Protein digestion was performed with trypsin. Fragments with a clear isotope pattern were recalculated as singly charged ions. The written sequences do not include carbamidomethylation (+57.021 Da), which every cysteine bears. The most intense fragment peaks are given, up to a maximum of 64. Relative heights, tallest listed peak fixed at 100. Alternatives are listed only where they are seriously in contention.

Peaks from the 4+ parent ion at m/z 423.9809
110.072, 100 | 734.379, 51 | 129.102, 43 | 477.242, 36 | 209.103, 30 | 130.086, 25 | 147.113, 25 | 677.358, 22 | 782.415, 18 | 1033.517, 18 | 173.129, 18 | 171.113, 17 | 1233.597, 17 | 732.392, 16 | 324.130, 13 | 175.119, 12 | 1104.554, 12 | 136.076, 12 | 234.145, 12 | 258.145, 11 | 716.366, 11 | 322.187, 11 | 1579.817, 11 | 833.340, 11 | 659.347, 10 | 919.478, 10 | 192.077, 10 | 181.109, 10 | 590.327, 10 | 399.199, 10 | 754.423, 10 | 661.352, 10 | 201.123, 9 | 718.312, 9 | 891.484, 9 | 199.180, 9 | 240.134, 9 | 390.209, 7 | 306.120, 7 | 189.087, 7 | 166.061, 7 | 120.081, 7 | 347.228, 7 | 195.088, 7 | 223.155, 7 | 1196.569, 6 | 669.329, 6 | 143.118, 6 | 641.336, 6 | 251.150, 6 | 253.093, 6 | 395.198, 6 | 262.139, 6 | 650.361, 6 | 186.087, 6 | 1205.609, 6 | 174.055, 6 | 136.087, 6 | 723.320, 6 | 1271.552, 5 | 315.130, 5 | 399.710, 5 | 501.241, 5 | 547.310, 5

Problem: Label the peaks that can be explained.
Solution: 147.11 [y1 +K] | 234.15 [y2 +S] | 347.23 [y3 +L] | 547.31 [y5 +AE] | 661.35 [y6 +N] | 399.71 [y7++ +H] | 1579.82 [y14] | 201.12 [b2 +LS] | 782.42 [b7] | 129.10 [y1-H2O] | 130.09 [y1-NH3] | 173.13 [a2] | 754.42 [a7] | 315.13 [internal-NAE] | 322.19 [internal-ALH] | 501.24 [internal-SEQR] | 110.07 [imm H]

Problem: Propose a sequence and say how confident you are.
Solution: LSEQRPALHNAELSK (prob. 99%)

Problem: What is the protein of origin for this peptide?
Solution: Transcription factor Sox-8 (LOC118272886, A0A9R0EMA2, Spodoptera frugiperda), residues 66 to 80 (not unique: other genes encoding it, 1).

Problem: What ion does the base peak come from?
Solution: m/z 110.072 is due to imm H, that is, the immonium ion of histidine.

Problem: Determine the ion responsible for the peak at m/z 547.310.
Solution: You are looking at y5 at m/z 547.310, which corresponds to the last 5 residues (AELSK), charge 1+.